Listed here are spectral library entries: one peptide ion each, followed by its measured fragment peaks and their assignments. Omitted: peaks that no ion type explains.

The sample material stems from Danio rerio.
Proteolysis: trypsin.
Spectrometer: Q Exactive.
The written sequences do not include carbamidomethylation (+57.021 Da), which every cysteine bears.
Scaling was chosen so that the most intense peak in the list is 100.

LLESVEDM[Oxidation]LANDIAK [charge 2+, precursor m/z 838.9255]
- 129.102/52 y1-H2O
- 130.086/21 y1-NH3
- 147.113/31 y1
- 199.180/100 a2
- 200.139/41 y2-H2O
- 201.124/21 y2-NH3
- 218.151/33 y2
- 227.175/56 b2
- 425.240/14 b4-H2O
- 560.305/18 y5
- 631.344/28 y6
- 744.434/16 y7
- 942.491/15 y9-CH4SO
- 1006.485/19 y9
- 1071.532/22 y10-CH4SO
- 1135.530/29 y10
- 1167.586/24 b11-CH4SO
Probability: 99%